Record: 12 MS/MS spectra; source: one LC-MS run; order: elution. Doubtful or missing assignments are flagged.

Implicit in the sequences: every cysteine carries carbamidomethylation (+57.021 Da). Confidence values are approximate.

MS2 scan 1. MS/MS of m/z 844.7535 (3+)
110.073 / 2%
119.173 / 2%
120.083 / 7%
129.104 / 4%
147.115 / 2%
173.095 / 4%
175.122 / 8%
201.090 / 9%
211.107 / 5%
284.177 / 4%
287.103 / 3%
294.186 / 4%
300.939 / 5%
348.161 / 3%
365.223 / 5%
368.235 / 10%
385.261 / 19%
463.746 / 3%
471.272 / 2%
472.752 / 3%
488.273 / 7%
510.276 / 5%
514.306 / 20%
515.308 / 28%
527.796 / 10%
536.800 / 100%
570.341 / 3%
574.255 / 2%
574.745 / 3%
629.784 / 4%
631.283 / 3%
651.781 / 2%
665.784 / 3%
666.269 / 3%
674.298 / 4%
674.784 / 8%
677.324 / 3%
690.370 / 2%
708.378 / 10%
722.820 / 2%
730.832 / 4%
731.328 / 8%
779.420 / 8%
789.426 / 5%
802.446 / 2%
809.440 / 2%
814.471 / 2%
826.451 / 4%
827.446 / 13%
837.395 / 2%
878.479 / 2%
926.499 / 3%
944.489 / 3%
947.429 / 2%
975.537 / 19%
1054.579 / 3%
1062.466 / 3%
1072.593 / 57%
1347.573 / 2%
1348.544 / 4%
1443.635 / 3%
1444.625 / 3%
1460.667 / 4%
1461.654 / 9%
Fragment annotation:
- 536.800: y10++
- 1072.593: y10
- 975.537: y9
- 708.378: y6
- 527.796: y10-H2O++
- 201.090: b2
- 779.420: y7
- 488.273: y9++
- 120.083: Imm-F
- 365.223: int. PPVA
- 510.276: y4
- 674.298: b12++
- 284.177: y2
- 173.095: a2
- 730.832: b13++
- 1460.667: b13
- 294.186: int. PPV
- 129.104: y1-H2O
- 1443.635: b13-NH3
- 665.784: b12-NH3++
- 287.103: int. N[Deamidated]NG
- 348.161: b3
- 1062.466: b9
- 1054.579: y10-H2O
- 147.115: y1
- 110.073: Imm-H
- 878.479: y8
- 1347.573: b12
- 947.429: b8
- 690.370: y6-H2O
Proposed sequence: AEFNDNKQN[Deamidated]NGNIPPVAPTPEHK
Confidence: tentative, 55%
Not ruled out: AEFNDNKQNN[Deamidated]GNIPPVAPTPEHK (speculative, 20%); AEFNDN[Deamidated]KQNNGNIPPVAPTPEHK (speculative, 10%); AEFN[Deamidated]DNKQNNGNIPPVAPTPEHK (speculative, 10%)
The site of the modification is ambiguous.
Protein match: Stress response regulator gls24 homolog (CKN69_00100, A0A7Z8G6Y4)

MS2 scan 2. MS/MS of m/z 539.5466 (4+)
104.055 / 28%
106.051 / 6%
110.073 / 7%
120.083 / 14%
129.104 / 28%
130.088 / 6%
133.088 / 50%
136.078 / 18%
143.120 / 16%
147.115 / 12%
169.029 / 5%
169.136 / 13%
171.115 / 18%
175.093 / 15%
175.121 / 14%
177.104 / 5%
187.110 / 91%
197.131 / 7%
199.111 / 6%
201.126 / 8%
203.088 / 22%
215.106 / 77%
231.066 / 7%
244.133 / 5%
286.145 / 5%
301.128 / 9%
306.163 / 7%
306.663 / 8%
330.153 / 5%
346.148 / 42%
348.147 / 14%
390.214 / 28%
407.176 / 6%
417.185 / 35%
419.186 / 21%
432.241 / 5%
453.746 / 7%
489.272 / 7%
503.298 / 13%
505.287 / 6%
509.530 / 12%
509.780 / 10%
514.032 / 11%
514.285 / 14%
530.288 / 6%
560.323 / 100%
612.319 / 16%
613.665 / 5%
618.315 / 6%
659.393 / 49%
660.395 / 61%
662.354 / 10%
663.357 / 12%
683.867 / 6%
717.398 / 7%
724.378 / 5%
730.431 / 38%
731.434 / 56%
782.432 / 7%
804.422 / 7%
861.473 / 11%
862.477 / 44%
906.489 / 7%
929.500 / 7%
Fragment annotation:
- 129.104: y1-H2O
- 171.115: a2
- 514.285: y18++++ isotope
- 147.115: y1
- 514.032: y18++++
- 110.073: Imm-H
- 804.422: y7
- 489.272: y4
- 618.315: y5
- 199.111: b2
- 130.088: y1-NH3
Proposed sequence: TPVTETLKLEHTSVEVNEK with an M+1 precursor
Confidence: fair, 80%
Not ruled out: anything else (speculative, 20%)

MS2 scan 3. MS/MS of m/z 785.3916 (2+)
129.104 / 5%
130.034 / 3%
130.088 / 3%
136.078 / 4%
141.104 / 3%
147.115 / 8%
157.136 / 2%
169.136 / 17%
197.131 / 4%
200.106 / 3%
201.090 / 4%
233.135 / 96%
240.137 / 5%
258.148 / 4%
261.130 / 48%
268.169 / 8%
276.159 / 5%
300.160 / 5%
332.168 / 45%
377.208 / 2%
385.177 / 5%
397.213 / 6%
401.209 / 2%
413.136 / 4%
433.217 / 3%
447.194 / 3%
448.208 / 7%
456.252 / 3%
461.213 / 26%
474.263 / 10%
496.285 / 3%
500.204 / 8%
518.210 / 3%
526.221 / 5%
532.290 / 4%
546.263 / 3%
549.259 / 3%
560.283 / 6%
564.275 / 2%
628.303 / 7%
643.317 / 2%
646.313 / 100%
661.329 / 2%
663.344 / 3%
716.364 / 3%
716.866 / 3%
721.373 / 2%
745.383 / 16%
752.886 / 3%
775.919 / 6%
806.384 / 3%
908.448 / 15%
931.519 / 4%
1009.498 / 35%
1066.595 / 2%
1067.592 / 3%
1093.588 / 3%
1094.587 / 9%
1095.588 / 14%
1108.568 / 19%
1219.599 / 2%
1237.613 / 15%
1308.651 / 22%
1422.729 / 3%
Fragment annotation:
- 646.313: y6
- 233.135: a2
- 261.130: b2
- 332.168: b3
- 1009.498: y9
- 461.213: b4
- 1308.651: y12
- 1108.568: y10
- 745.383: y7
- 1237.613: y11
- 908.448: y8
- 500.204: int. PTGED
- 147.115: y1
- 268.169: b3-CH4SO
- 628.303: y6-H2O
- 448.208: y4
- 560.283: b5
- 397.213: b4-CH4SO
- 300.160: int. AEV
- 129.104: y1-H2O
- 385.177: int. PTGE
- 201.090: int. AE
- 532.290: a5
- 136.078: Imm-Y
- 197.131: b2-CH4SO
- 130.088: y1-NH3
- 433.217: a4
- 806.384: b7-H2O
- 496.285: b5-CH4SO
- 549.259: y5
- 752.886: precursor-CH4SO++
- 661.329: b6
- 643.317: b6-H2O
- 1219.599: y11-H2O
- 401.209: int. AEVT
Proposed sequence: M[Oxidation]IAEVTYVPTGEDK with an M+1 precursor
Confidence: good, 90%
Not ruled out: M[Oxidation]IAEVTYVPTGDEK with an M+1 precursor (speculative, 5%)
The peaks leave doubt about the order of one residue pair.
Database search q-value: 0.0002
Protein match: N-acetyltransferase (CKN69_00025, A0A2R7ZX64)

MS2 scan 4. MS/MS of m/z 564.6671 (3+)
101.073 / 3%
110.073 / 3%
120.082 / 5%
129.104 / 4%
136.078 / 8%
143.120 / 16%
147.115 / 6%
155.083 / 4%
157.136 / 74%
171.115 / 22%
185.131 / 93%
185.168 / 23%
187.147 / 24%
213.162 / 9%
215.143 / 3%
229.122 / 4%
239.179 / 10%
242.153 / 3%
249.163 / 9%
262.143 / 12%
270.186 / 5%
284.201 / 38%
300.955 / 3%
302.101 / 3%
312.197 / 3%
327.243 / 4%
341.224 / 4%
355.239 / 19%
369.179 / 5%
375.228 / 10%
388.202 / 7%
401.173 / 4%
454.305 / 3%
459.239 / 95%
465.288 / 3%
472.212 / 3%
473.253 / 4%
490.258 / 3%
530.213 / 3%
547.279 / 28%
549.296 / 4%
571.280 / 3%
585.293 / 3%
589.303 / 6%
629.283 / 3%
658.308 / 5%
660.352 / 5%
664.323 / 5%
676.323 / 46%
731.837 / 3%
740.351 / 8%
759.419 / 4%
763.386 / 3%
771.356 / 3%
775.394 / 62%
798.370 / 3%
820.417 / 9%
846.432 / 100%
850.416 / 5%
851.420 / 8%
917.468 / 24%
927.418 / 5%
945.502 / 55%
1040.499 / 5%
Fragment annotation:
- 187.147: a2
- 589.303: y5
- 660.352: y6
- 759.419: y7
- 101.073: Imm-Q
- 215.143: b2
- 110.073: Imm-H
- 465.288: b4
Proposed sequence: ITHIPTGIVVASQAQR with an M+1 precursor
Confidence: tentative, 40%
Not ruled out: anything else (tentative, 60%)

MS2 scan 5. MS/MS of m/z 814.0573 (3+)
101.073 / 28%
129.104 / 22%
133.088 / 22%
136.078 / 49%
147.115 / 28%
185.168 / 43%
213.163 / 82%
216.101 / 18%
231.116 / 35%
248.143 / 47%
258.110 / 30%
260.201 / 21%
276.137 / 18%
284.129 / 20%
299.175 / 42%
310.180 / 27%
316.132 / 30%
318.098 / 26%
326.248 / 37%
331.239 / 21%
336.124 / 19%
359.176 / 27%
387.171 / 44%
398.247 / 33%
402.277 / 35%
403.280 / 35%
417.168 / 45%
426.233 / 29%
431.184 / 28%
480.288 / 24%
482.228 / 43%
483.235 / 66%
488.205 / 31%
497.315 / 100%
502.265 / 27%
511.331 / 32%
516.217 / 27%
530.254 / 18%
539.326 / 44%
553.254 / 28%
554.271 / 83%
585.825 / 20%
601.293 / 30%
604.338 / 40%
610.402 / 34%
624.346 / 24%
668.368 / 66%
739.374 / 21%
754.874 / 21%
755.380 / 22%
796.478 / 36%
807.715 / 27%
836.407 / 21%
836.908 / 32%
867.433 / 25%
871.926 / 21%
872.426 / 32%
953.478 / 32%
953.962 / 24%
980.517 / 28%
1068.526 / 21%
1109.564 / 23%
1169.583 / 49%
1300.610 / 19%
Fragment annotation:
- 136.078: Imm-Y
- 248.143: a2
- 387.171: b4-NH3
- 836.908: y14++ isotope
- 872.426: y15++ isotope
- 258.110: int. GAE
- 316.132: b3-NH3
- 147.115: y1
- 101.073: a1
- 980.517: y8
- 516.217: b5-NH3
- 807.715: precursor-NH3+++
- 310.180: y2
- 867.433: y7
- 624.346: y5
- 1109.564: y9
- 129.104: y1-H2O
- 755.380: y13++ isotope
- 871.926: y15++
- 836.407: y14++
- 754.874: y13++
- 739.374: y6
- 336.124: int. YGD
- 276.137: b2
Proposed sequence: QFGAEYAYGDVQEIQDGKEYK with an M+2 precursor
Confidence: firm, 98%
Not ruled out: n/a
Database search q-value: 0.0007
Protein match: Thioredoxin reductase (trxB, A0A2R7ZY51)

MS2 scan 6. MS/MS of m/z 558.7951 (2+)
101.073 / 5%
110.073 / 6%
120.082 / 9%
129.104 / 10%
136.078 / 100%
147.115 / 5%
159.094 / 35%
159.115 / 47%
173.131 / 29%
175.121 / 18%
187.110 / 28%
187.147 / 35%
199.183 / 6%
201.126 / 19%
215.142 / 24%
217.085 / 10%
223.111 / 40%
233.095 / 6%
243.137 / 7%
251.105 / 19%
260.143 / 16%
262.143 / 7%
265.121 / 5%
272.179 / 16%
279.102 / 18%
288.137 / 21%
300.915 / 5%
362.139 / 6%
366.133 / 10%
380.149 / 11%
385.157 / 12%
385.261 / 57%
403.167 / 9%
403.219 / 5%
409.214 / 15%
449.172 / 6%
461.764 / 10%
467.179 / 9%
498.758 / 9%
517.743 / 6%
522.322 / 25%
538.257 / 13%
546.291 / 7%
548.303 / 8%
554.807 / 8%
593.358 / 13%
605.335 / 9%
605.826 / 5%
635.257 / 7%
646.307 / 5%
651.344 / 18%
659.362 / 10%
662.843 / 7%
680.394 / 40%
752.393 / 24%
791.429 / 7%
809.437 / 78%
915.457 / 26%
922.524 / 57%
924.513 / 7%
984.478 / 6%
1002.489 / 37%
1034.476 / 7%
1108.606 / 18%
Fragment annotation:
- 136.078: Imm-Y
- 1002.489: y8
- 173.131: a2
- 915.457: y7
- 752.393: y6
- 201.126: b2
- 651.344: y5
- 409.214: y3
- 538.257: y4
- 129.104: y1-H2O
- 120.082: Imm-F
- 262.143: y2
- 984.478: y8-H2O
- 147.115: y1
Proposed sequence: ISYTLEFDK with an M+1 precursor
Confidence: firm, 99%
Not ruled out: n/a
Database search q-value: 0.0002
Protein match: Endonuclease MutS2 (mutS2, A0AAW8RDT4)

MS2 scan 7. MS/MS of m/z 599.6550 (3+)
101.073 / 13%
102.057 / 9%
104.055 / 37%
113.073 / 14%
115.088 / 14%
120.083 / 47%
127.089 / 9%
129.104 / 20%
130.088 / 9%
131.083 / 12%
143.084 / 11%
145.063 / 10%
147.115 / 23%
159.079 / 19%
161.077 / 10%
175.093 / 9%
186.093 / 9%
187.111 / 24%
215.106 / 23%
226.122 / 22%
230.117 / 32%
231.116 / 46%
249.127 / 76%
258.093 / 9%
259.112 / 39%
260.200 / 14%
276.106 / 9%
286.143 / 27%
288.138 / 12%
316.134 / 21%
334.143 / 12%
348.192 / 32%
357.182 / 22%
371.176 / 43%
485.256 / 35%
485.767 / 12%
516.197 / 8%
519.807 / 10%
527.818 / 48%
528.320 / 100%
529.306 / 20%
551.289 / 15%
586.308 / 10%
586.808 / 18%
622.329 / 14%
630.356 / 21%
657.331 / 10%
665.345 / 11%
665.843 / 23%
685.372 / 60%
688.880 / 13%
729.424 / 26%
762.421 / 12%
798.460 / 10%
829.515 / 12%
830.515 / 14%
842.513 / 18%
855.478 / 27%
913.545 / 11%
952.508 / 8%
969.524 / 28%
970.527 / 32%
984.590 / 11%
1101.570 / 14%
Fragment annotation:
- 120.083: Imm-F
- 147.115: y1
- 688.880: y12++
- 762.421: y13++
- 145.063: b2
- 130.088: y1-NH3
Proposed sequence: SGQFGLVFQKDEELAK with an M+1 precursor
Confidence: tentative, 40%
Not ruled out: anything else (tentative, 60%)

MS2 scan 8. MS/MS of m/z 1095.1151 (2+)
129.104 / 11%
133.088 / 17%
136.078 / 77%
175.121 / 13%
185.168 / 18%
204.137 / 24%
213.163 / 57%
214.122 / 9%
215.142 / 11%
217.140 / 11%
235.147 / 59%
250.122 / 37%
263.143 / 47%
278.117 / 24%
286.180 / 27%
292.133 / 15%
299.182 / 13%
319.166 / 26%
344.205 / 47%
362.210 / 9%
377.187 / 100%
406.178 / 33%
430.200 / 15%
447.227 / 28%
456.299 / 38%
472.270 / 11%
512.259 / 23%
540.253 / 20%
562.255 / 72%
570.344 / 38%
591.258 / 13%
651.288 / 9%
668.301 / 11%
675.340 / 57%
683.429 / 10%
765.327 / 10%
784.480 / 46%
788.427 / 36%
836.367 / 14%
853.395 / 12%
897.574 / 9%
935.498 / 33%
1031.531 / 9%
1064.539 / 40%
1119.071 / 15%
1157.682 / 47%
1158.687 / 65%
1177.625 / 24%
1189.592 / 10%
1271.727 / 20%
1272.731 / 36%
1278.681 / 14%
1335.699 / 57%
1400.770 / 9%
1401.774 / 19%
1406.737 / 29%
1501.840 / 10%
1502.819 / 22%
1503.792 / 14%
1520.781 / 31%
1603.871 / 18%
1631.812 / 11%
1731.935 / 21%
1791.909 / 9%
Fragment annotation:
- 136.078: Imm-Y
- 1158.687: y10 isotope
- 213.163: b2
- 1157.682: y10
- 344.205: b3
- 784.480: y7
- 456.299: y4
- 570.344: y5
- 185.168: a2
- 175.121: y1
- 683.429: y6
- 1031.531: b10
Proposed sequence: VIMIGATTEN[Deamidated]PYITINPAIR with an M+1 precursor
Confidence: fair, 70%
Not ruled out: VIMIGATTENPYITINPAIR with an M+2 precursor (speculative, 20%)
The extra dalton could be deamidation or an isotope peak.

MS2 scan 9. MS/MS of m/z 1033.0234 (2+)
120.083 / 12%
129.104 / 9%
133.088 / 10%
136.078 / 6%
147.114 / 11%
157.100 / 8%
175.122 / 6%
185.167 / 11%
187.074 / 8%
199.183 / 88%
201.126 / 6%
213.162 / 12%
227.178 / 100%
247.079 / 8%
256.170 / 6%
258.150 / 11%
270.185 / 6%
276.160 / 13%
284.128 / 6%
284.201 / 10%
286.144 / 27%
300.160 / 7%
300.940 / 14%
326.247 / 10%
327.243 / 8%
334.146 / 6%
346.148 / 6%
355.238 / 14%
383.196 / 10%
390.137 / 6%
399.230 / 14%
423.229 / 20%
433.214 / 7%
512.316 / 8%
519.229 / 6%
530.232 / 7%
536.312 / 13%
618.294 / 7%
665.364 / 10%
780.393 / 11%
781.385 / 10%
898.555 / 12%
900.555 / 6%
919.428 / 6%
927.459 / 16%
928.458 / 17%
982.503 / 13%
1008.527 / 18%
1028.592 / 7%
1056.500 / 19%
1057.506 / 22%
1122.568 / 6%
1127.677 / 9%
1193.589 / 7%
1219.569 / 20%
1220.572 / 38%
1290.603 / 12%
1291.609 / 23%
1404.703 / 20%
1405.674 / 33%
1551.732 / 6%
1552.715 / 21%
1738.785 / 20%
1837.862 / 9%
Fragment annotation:
- 227.178: b2
- 199.183: a2
- 1220.572: y9 isotope
- 286.144: int. VGE
- 1291.609: y10 isotope
- 1057.506: y8 isotope
- 1552.715: y12
- 1219.569: y9
- 1738.785: y14
- 423.229: y3
- 1056.500: y8
- 1008.527: b9
- 928.458: y7 isotope
- 927.459: y7
- 399.230: int. IVGE
- 276.160: y2
- 536.312: y4
- 120.083: Imm-F
- 1290.603: y10
- 213.162: int. IV
- 780.393: y6
- 185.167: int. IV-CO
- 147.114: y1
- 258.150: y2-H2O
- 665.364: y5
- 326.247: b3
- 129.104: y1-H2O
- 1837.862: y15
- 157.100: int. VG
- 512.316: b5
- 187.074: int. GE
- 433.214: int. VGEF
- 919.428: y15++
- 136.078: Imm-Y
- 270.185: int. IVG
- 334.146: int. GEF
Proposed sequence: IIVGEFN[Deamidated]AYEFDELFEK with an M+1 precursor
Confidence: tentative, 60%
Not ruled out: IIVGEFNAYEFDELFEK with an M+2 precursor (speculative, 25%)
The extra dalton could be deamidation or an isotope peak.

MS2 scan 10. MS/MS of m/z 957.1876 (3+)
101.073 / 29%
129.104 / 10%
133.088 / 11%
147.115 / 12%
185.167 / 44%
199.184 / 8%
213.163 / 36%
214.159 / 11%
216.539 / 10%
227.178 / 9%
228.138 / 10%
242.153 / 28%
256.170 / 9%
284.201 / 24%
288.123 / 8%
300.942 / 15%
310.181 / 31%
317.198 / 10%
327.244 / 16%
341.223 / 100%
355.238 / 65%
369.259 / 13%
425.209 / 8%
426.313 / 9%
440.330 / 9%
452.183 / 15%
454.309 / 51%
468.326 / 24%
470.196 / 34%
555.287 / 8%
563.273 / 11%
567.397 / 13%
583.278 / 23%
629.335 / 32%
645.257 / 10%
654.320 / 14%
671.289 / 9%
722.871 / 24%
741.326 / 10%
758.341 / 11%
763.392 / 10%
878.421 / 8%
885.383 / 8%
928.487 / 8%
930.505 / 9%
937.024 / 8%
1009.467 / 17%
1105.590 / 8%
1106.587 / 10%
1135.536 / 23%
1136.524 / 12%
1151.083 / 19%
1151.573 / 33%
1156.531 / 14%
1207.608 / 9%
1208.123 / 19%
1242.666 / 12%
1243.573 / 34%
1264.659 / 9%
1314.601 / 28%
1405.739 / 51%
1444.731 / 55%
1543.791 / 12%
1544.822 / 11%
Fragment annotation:
- 341.223: b3
- 355.238: int. QLI
- 1444.731: y12
- 454.309: b4
- 185.167: a2
- 213.163: b2
- 310.181: y2
- 101.073: Imm-Q
- 284.201: int. AIV
- 722.871: y12++
- 1135.536: y9
- 1151.083: y20++
- 567.397: b5
- 147.115: y1
- 1543.791: y13
- 763.392: y13-H2O++
- 129.104: y1-H2O
- 1207.608: y21++
- 426.313: a4
- 885.383: y7
- 425.209: y3
Proposed sequence: LVQLISNNEEAIVPLVHLVDMDDYK with an M+2 precursor
Confidence: fair, 75%
Not ruled out: LVQLISNN[Deamidated]EEAIVPLVHLVDMDDYK with an M+1 precursor (speculative, 10%); LVQLISN[Deamidated]NEEAIVPLVHLVDMDDYK with an M+1 precursor (speculative, 5%)
The extra dalton could be deamidation or an isotope peak.
Protein match: Lactate dehydrogenase (CKN69_11230, A0A2R8A0V6)

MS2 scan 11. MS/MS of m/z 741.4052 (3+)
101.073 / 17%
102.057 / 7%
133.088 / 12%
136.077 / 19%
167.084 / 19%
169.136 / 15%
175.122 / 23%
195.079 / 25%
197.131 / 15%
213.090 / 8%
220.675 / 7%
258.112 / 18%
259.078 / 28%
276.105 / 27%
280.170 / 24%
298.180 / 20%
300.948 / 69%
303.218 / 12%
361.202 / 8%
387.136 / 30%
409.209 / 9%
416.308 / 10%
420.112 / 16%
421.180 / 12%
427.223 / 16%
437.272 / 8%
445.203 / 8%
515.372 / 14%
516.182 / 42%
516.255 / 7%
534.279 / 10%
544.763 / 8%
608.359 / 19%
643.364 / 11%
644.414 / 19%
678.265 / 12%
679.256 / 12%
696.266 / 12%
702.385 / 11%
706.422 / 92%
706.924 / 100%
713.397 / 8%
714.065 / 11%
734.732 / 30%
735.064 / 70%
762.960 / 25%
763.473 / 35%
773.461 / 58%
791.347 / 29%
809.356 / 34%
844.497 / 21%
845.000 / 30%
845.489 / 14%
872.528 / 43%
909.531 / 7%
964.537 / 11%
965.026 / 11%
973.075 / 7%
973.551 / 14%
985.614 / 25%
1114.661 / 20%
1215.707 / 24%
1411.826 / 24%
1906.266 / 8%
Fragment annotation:
- 706.924: y12++ isotope
- 706.422: y12++
- 735.064: precursor-NH3+++
- 773.461: y6
- 872.528: y7
- 516.182: b4-NH3
- 809.356: b6
- 734.732: precursor-H2O+++
- 387.136: b3-NH3
- 845.000: y14++ isotope
- 791.347: b6-H2O
- 259.078: b2-NH3
- 276.105: b2
- 985.614: y8
- 762.960: y13++
- 280.170: int. PVT-H2O
- 1411.826: y12
- 1215.707: y10
- 175.122: y1
- 844.497: y14++
- 298.180: int. PVT
- 1114.661: y9
- 644.414: y5
- 136.077: Imm-Y
- 608.359: y10++
- 258.112: int. QE
- 101.073: a1
- 427.223: int. PVTE
- 169.136: int. PV-CO
- 197.131: int. PV
- 515.372: y4
- 678.265: b5-H2O
- 679.256: b5-NH3
- 696.266: b5
- 303.218: y2
- 964.537: y16-NH3++
- 416.308: y3
- 102.057: Imm-E
Proposed sequence: QM[Oxidation]QEYLPVTELVEEVLKR with an M+2 precursor
Confidence: firm, 99%
Not ruled out: n/a
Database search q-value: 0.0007
Protein match: ATP-dependent DNA helicase (pcrA, A0AAW8R718)

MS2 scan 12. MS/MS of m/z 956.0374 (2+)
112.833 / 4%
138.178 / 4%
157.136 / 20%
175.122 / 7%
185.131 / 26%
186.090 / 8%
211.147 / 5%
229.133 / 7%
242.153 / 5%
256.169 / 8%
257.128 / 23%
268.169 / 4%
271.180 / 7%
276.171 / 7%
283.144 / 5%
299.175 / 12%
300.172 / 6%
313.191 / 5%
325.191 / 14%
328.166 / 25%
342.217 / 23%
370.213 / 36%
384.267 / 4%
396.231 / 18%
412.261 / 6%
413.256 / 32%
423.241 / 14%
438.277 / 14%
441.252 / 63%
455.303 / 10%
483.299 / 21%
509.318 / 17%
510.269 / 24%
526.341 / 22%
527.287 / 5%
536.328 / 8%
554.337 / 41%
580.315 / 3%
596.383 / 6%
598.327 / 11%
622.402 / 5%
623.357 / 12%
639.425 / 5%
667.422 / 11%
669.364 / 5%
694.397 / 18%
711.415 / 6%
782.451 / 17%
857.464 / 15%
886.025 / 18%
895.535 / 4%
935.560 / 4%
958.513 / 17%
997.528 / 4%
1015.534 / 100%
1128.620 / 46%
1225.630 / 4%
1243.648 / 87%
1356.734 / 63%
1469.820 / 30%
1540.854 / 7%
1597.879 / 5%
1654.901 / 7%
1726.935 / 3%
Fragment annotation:
- 1015.534: y9
- 1243.648: y11
- 441.252: b6
- 1356.734: y12
- 1128.620: y10
- 554.337: b7
- 370.213: b5
- 413.256: a6
- 1469.820: y13
- 185.131: b2
- 510.269: y4
- 257.128: int. AGGA
- 342.217: a5
- 526.341: a7
- 157.136: a2
- 694.397: y6
- 958.513: y8
- 782.451: b9
- 857.464: y7
- 423.241: y3
- 299.175: int. LAGG
- 623.357: y5
- 667.422: b8
- 186.090: int. AGG
- 536.328: b7-H2O
- 256.169: b3
- 1654.901: y16
- 175.122: y1
- 1540.854: y14
- 276.171: y2
- 242.153: int. LAG
- 1597.879: y15
- 639.425: a8
- 313.191: b4
- 997.528: y9-H2O
- 895.535: b10
- 1225.630: y11-H2O
Proposed sequence: ALAGGALLDIGTYALSFTR with an M+1 precursor
Confidence: firm, 99%
Not ruled out: n/a
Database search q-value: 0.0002

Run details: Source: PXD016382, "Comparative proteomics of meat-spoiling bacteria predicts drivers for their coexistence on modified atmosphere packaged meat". The sample: material: bacterial cells; medium: meat simulation medium; time: exponential growth phase. Digested with trypsin. Fragment spectra were generated by HCD and measured on Q Exactive HF-X.